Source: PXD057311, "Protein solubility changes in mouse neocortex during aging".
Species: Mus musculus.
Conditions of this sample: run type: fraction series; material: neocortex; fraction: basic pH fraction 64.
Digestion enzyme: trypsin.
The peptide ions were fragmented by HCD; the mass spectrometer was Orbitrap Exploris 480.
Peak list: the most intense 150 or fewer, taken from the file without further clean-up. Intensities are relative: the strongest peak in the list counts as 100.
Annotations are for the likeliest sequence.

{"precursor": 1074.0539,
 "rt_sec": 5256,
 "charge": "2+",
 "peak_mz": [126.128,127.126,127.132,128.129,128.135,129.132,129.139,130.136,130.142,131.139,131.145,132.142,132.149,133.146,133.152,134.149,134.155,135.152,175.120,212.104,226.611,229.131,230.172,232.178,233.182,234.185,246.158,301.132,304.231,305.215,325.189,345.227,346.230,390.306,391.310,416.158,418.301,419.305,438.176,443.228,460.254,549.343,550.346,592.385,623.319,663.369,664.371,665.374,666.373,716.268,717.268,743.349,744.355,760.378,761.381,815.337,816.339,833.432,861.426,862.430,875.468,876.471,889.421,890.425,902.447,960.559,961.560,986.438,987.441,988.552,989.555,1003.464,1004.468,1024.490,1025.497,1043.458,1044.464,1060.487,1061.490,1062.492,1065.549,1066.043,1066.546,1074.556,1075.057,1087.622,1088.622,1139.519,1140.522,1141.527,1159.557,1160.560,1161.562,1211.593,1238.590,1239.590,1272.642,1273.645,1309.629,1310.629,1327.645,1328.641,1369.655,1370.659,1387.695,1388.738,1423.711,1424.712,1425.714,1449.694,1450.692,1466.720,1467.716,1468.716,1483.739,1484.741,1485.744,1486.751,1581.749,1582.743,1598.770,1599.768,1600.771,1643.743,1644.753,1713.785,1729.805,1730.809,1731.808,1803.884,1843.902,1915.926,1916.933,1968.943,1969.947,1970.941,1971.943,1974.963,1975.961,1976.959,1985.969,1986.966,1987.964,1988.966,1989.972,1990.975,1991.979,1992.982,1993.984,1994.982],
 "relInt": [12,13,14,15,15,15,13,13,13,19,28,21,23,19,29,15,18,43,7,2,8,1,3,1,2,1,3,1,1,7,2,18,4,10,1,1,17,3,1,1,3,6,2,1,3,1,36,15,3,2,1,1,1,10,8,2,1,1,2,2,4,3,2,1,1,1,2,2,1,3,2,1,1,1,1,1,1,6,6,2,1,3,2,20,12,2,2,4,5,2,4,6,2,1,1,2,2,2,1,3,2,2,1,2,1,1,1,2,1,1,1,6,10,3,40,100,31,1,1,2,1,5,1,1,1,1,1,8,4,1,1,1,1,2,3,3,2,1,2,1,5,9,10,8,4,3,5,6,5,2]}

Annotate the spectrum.
ion	m/z
y1	175.12
y2	246.16
y3	345.23
y4	460.25
y5	623.32
y6	760.38
y7	889.42
y8	1003.46
y9	1060.49
y10	1159.56
y11	1272.64
y13	1483.74
y14	1598.77
y15	1729.81
b1	418.30
b2	549.34
b3	664.37
b5	875.47
b6	988.55
b7	1087.62
y2-NH3	229.13
y4-NH3	443.23
y6-NH3	743.35
y8-NH3	986.44
y9-NH3	1043.46
y12-NH3	1369.66
y13-NH3	1466.72
y14-NH3	1581.75
a1	390.31
a6	960.56
precursor-NH3++	1065.55
internal PN	212.10
internal HY	301.13
internal PNI	325.19
internal HYD	416.16
internal GNEH	438.18
intact tag	305.22
reporter	126.13
reporter	127.13
reporter	127.13
reporter	128.13
reporter	128.14
reporter	129.13
reporter	129.14
reporter	130.14
reporter	130.14
reporter	131.14
reporter	131.15
reporter	132.14
reporter	132.15
reporter	133.15
reporter	133.15
reporter	134.15
reporter	134.16
reporter	135.15
y3 isotope	346.23
a1 isotope	391.31
b1 isotope	419.31
b2 isotope	550.35
b3 isotope	665.37
b3 2nd isotope	666.37
y6-NH3 isotope	744.36
y6 isotope	761.38
b5 isotope	876.47
y7 isotope	890.43
y8-NH3 isotope	987.44
b6 isotope	989.56
y8 isotope	1004.47
y9-NH3 isotope	1044.46
y9 isotope	1061.49
y9 2nd isotope	1062.49
precursor-NH3++ isotope	1066.04
precursor-NH3++ 2nd isotope	1066.55
b7 isotope	1088.62
y11 isotope	1273.65
y13-NH3 isotope	1467.72
y13-NH3 2nd isotope	1468.72
y14-NH3 isotope	1582.74

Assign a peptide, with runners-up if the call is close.
[TMTpro]-IMDPNIVGNEHYDVAR
Match probability: 99%

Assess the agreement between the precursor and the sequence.
m/z calculated: 1074.0474. Resulting error: +6.1 ppm.

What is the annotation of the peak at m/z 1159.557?
For m/z 1159.557, the assignment is y10: the last 10 residues (VGNEHYDVAR), charge 1+.

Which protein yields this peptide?
ATP synthase F(1) complex catalytic subunit beta, mitochondrial (Atp5f1b, P56480), residues 407 to 422.

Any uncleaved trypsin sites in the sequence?
No, none.